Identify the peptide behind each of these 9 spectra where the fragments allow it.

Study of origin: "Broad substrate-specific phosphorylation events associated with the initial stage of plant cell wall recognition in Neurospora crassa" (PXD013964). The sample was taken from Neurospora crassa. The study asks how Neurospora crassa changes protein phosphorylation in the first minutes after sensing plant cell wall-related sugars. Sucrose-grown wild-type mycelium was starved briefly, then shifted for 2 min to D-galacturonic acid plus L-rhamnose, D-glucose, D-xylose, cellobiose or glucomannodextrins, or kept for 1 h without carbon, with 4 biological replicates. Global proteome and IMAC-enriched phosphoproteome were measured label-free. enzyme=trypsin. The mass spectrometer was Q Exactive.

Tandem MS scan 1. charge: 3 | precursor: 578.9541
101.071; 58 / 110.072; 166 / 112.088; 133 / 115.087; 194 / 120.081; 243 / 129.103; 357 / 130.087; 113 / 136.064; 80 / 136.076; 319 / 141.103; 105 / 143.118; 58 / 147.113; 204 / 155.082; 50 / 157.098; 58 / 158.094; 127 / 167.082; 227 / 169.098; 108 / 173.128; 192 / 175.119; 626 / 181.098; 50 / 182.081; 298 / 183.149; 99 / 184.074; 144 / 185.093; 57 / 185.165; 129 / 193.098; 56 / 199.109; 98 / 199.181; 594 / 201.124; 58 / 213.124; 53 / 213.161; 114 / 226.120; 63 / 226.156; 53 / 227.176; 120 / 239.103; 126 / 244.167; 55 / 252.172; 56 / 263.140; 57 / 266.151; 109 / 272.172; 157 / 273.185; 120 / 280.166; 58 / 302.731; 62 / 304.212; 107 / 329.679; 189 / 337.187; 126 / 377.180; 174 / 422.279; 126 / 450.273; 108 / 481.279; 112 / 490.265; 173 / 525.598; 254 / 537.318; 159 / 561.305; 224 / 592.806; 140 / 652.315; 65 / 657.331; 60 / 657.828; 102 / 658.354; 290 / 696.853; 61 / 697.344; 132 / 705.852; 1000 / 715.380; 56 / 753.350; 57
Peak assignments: 175.12 y1 +R, 377.18 y3 +SD, 490.27 y4 +I, 561.31 y5 +A, 658.35 y6 +P, 329.68 y6(2+), 227.18 b2 +LL, 158.09 y1-NH3, 592.81 y11-H3PO4(2+), 657.33 y12-H3PO4(2+), 705.85 y13-H3PO4(2+), 199.18 a2, 112.09 imm(R-NH3)
Sequences that fit:
  LLPESRAET(ph)PAISDR, 80%
  LLPES(ph)RAETPAISDR, 20%
The fragments leave the site open.

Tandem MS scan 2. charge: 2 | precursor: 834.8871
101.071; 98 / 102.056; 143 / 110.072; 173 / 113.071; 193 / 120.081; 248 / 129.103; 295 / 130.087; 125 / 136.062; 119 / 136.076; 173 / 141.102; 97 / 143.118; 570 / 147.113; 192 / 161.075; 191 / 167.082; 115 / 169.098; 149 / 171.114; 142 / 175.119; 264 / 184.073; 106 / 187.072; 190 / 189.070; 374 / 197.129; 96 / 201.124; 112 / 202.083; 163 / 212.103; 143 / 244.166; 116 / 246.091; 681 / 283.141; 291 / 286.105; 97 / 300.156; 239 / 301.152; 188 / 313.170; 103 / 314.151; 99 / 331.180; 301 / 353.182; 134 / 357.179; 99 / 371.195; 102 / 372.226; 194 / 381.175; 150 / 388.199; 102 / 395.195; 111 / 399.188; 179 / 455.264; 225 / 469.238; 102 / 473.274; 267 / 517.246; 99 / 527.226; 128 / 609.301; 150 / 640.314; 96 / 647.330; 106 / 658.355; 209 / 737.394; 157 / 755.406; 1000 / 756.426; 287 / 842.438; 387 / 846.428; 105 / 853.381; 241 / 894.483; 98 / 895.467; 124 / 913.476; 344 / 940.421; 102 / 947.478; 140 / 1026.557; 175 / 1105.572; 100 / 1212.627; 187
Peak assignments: 147.11 y1 +K, 853.38 y8, 940.42 y9 +S, 189.07 b2 +GM, 246.09 b3 +G, 129.10 y1-H2O, 130.09 y1-NH3, 372.23 y4-H3PO4, 473.27 y5-H3PO4, 658.36 y7-H3PO4, 755.41 y8-H3PO4, 842.44 y9-H3PO4, 913.48 y10-H3PO4, 1026.56 y11-H3PO4, 1212.63 y13-H3PO4, 527.23 b6-H2O, 640.31 b7-H2O, 161.08 a2, 283.14 int. PGQ, 300.16 int. IGE, 357.18 int. GIGE, 371.20 int. GELA, 101.07 imm(Q), 102.06 imm(E)
Sequences that fit:
  GMGIGELASPGQTGS(ph)VK, 80%
  GMGIGELASPGQT(ph)GSVK, 20%
The fragments leave the site open.

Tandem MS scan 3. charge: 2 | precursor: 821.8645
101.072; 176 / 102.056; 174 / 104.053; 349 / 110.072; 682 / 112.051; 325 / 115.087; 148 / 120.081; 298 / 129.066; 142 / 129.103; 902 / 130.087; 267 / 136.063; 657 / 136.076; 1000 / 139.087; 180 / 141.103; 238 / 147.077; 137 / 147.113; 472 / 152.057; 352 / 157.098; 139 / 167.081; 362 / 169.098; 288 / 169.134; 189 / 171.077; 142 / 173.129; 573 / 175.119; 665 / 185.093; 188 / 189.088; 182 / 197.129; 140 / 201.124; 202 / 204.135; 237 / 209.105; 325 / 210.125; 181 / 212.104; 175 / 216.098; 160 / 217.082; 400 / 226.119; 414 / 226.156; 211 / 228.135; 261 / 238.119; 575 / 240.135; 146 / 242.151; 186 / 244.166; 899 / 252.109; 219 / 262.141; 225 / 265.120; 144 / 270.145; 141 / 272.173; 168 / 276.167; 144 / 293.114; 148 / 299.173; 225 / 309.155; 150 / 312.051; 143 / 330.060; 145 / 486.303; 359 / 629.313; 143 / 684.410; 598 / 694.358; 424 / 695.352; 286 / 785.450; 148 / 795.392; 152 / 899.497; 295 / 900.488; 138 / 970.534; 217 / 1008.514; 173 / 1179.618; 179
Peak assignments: 175.12 y1 +R, 276.17 y2 +T, 486.30 y4 +PI, 684.41 y6 +PT, 785.45 y7 +T, 899.50 y8 +N, 970.53 y9 +A, 217.08 b2 +TD, 189.09 a2, 104.05 imm(M)
Sequences that fit:
  TDMS(ph)SAANTPTPITR, 55%
  TDMSS(ph)AANTPTPITR, 40%
The fragments leave the site open.

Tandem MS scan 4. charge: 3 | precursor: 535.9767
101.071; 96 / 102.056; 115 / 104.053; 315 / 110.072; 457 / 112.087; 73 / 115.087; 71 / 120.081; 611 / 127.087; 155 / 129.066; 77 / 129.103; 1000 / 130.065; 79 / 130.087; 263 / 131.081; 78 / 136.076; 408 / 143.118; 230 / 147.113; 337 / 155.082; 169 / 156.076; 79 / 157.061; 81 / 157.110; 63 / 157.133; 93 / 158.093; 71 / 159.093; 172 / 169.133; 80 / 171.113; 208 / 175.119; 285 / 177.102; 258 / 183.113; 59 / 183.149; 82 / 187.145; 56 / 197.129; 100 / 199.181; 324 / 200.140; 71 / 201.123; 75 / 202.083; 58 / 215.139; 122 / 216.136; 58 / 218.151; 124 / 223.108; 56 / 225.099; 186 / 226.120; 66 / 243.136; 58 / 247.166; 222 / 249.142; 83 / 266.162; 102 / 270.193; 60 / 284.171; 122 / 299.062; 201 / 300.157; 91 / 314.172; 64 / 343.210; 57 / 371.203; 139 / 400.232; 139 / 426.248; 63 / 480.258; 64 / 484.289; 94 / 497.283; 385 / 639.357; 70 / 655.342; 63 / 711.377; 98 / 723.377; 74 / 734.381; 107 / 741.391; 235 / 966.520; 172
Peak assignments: 175.12 y1 +R, 343.21 y3 +PA, 400.23 y4 +G, 497.28 y5 +P, 249.14 y5(2+), 639.36 y7 +AA, 966.52 y10 +PVM, 171.11 b2 +VA, 300.16 b3 +E, 484.29 b9(2+), 157.11 y1-H2O, 158.09 y1-NH3, 480.26 y5-NH3, 143.12 a2, 226.12 int. APG, 314.17 int. AEI, 102.06 imm(E), 104.05 imm(M), 112.09 imm(R-NH3)
Sequences that fit:
  VAEIVKPVMAAPGPAR, 99%

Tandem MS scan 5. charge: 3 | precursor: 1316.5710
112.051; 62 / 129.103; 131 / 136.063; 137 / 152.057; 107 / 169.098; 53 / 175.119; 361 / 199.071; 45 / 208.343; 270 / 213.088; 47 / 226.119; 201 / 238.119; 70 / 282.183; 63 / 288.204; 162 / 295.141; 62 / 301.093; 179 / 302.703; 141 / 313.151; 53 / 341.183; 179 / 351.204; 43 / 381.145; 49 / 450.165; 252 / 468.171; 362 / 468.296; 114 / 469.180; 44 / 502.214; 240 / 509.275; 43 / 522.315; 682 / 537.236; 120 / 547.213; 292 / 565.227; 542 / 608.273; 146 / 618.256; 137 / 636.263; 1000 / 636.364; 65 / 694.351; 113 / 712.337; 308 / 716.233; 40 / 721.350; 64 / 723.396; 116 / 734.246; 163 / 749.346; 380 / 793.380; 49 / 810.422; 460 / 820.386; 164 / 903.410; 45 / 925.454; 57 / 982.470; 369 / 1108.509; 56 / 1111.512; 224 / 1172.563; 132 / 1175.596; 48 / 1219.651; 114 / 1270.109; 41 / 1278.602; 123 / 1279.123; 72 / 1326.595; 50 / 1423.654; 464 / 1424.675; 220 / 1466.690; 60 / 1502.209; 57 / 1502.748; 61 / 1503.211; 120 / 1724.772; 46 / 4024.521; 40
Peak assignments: 175.12 y1 +R, 288.20 y2 +I, 522.32 y4 +PH, 636.36 y5 +N, 723.40 y6 +S, 810.42 y7 +S, 925.45 y8 +D, 982.47 y9 +G, 1111.51 y10 +E, 1326.60 y12 +SQ, 1423.65 y13 +P, 712.34 y13(2+), 734.25 b7, 1108.51 y22-H3PO4(2+), 1172.56 y23-H3PO4(2+), 1278.60 y25-H3PO4(2+), 1466.69 y29-H3PO4(2+), 1502.21 y30-H3PO4(2+), 381.15 b4-H2O, 468.17 b5-H3PO4, 565.23 b6-H3PO4, 636.26 b7-H3PO4, 716.23 b7-H2O, 749.35 b8-H3PO4, 820.39 b9-H3PO4, 169.10 int. PA, 213.09 int. PD, 282.18 int. PAL, 295.14 int. PSQ-H2O, 313.15 int. PSQ, 341.18 int. PDK, 509.28 int. PDKPA
Sequences that fit:
  (pyro)-QGTES(ph)PALATSSTPDKPAS(ph)LAAGNEPSQEGDSSNPHIR, 85%
  (pyro)-QGT(ph)ESPALATSSTPDKPAS(ph)LAAGNEPSQEGDSSNPHIR, 10%
The fragments leave the site open.

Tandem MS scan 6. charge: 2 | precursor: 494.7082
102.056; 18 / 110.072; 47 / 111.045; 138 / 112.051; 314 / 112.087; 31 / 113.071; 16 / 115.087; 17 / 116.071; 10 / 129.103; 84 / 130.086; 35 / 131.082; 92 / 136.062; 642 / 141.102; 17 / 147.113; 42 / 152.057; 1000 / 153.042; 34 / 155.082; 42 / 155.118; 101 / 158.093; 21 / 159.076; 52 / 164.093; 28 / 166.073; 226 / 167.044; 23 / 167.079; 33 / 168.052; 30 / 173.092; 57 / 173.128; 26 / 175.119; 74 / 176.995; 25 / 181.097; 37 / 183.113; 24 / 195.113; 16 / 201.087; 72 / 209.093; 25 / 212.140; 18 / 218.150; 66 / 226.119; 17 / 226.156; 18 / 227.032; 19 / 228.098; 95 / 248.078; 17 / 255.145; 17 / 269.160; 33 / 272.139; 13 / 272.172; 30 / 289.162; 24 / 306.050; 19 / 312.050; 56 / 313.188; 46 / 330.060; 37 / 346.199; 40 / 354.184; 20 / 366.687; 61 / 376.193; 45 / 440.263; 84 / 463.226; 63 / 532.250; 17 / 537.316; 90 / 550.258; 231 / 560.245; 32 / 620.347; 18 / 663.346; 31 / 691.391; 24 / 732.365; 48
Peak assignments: 175.12 y1 +R, 289.16 y3 +GG, 376.19 y4 +S, 463.23 y5 +S, 550.26 y6 +S, 663.35 y7 +I, 159.08 b2 +SA, 158.09 y1-NH3, 272.14 y3-NH3, 532.25 y6-H2O, 732.37 y8-H3PO4, 366.69 y8-H3PO4(2+), 228.10 b3-H3PO4, 131.08 a2, 112.09 imm(R-NH3)
Sequences that fit:
  SAS(ph)ISSSGGR, 99%

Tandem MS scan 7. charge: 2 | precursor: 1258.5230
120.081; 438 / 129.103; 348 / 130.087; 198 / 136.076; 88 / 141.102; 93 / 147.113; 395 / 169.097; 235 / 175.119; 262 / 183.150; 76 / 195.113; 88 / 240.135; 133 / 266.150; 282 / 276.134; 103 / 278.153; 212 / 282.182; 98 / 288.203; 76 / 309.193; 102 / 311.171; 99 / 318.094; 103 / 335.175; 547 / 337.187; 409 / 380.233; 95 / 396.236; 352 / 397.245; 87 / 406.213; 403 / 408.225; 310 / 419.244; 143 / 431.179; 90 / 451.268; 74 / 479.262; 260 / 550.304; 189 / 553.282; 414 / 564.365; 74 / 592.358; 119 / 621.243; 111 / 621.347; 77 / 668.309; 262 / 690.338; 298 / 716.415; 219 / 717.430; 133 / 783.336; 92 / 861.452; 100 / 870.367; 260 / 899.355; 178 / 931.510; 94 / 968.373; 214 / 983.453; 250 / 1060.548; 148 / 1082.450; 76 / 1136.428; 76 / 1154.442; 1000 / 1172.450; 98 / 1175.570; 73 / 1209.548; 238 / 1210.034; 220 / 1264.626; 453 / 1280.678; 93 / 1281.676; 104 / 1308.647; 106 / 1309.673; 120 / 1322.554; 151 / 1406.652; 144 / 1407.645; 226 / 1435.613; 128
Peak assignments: 147.11 y1 +K, 278.15 y2 +M, 335.18 y3 +G, 406.21 y4 +A, 553.28 y5 +F, 668.31 y6 +D, 783.34 y7 +D, 870.37 y8 +S, 983.45 y9 +L, 1264.63 y12 +PAI, 129.10 y1-H2O, 130.09 y1-NH3, 968.37 b8-H3PO4, 1154.44 b10-H3PO4, 1435.61 b13-H3PO4, 141.10 int. PA-CO, 169.10 int. PA, 276.13 int. FAG, 282.18 int. PAI, 318.09 int. SDD, 431.18 int. LSDD, 120.08 imm(F), 136.08 imm(Y)
Sequences that fit:
  S(ph)ADYDRYDADPAILSDDFAGMK, 99%

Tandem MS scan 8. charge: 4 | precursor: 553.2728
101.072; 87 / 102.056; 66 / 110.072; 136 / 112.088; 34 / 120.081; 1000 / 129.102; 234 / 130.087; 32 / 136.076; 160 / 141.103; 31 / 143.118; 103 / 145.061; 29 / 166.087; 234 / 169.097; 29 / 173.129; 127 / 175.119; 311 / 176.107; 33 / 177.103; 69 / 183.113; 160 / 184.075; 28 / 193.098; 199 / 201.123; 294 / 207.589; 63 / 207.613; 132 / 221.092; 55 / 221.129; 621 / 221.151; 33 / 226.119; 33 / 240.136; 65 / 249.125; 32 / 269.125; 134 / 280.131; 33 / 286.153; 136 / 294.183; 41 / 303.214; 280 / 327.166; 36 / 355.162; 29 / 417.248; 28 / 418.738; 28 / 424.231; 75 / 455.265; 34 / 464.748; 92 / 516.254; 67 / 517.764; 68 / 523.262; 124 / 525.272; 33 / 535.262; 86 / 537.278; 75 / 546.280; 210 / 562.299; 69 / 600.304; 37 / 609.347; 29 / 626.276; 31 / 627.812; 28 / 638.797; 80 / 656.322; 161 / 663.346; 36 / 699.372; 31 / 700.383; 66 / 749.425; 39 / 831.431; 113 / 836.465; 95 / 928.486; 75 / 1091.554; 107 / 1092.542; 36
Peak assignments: 175.12 y1 +R, 303.21 y2 +K, 562.30 y5 +SGD, 663.35 y6 +T, 831.43 y8 +PA, 928.49 y9 +P, 464.75 y9(2+), 355.16 b4-H2O, 102.06 a1, 201.12 a2, 112.09 imm(R-NH3)
Sequences that fit:
  EVSGISLDKTAT(ph)PPATSGDKR, 35%
  EVS(ph)GISLDKTATPPATSGDKR, 25%
  EVSGIS(ph)LDKTATPPATSGDKR, 20%
  EVSGISLDKT(ph)ATPPATSGDKR, 10%
The fragments leave the site open.

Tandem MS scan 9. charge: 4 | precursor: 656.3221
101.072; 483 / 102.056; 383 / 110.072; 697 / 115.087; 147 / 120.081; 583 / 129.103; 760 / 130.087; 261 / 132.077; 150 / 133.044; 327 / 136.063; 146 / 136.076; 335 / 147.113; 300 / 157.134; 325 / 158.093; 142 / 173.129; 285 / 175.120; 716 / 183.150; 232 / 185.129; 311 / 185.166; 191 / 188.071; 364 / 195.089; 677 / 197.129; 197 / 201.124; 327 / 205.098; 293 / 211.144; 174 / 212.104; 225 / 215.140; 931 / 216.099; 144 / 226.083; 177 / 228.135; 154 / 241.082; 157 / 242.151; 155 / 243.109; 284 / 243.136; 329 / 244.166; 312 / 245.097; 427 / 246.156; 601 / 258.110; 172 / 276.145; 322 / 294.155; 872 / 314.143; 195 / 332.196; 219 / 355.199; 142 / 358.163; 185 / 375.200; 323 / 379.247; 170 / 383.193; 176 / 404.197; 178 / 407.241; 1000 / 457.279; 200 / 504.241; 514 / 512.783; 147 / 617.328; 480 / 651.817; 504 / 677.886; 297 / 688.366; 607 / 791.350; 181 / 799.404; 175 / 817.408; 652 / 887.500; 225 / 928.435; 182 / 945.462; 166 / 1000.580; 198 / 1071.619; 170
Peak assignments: 175.12 y1 +R, 246.16 y2 +A, 375.20 y3 +E, 504.24 y4 +E, 617.33 y5 +I, 688.37 y6 +A, 817.41 y7 +E, 945.46 y8 +Q, 651.82 y11(2+) +PM(ox)I, 195.09 b2 +HG, 294.16 b3 +V, 407.24 b4 +I, 158.09 y1-NH3, 799.40 y7-H2O, 928.44 y8-NH3, 276.15 b3-H2O, 512.78 b10-H3PO4(2+), 379.25 a4, 157.13 int. AI-CO, 183.15 int. IP-CO, 185.13 int. AI, 211.14 int. IP, 215.14 int. IE-CO, 242.15 int. IQ, 243.14 int. IE, 245.10 int. PM(ox), 258.11 int. QE, 355.20 int. PEK, 101.07 imm(Q), 102.06 imm(E), 110.07 imm(H)
Sequences that fit:
  HGVIPEKPPS(ph)PTPM(ox)IQEAIEEAR, 90%
  HGVIPEKPPSPT(ph)PM(ox)IQEAIEEAR, 5%
The fragments leave the site open.